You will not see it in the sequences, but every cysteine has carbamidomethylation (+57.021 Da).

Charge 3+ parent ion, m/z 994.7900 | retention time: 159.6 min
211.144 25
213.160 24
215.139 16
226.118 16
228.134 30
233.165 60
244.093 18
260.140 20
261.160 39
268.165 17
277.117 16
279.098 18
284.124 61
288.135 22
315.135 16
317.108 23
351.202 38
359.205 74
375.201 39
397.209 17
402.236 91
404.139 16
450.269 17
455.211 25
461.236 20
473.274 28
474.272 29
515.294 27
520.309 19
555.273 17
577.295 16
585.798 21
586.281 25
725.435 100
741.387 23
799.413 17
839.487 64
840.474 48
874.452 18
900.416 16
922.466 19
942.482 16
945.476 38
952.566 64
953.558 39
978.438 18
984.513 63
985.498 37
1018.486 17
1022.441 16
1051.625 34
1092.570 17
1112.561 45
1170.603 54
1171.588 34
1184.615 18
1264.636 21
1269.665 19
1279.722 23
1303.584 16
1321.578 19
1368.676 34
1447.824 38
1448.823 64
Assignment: TWMCLICGWIYDEAAGAPEDGIAPGTK - 0.90
Mods: only the fixed ones; Elemental formula: C132H196N32O41S3; Calculated monoisotopic mass: 2981.3398 Da; Matched intensity: 18%; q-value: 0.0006; From protein: Rubredoxin (rubA, Q1LQM2); Organism: Cupriavidus metallidurans; Residues whose order the peaks leave open: T1-W2, M3-I10, Y11-A15, G16-A17, P18-I22, P24-K27
Fragment matches: 402.236 y4, 984.513 y10, 1112.561 y12, 228.134 y5-H2O++, 473.274 y5, 741.387 y8-NH3, 288.135 b2, 260.140 a2, 1321.578 b10, 1303.584 b10-H2O
Likely co-fragmented peptide: IVPIEDMPYMADGTPADIVLNPLGVPSR (3+, m/z 994.18): 213.160 b2, 359.205 y3, 515.294 y5, 725.435 y7, 952.566 y9, 1051.625 y10, 1447.824 y14

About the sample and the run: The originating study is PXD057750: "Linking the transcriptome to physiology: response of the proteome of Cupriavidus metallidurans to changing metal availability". Sample species: Cupriavidus metallidurans CH34. Conditions of this sample: medium: Tris-buffered mineral salt medium with sodium gluconate. Proteins were digested with trypsin. Tandem mass spectra were obtained on Orbitrap Exploris 480 by means of HCD fragmentation.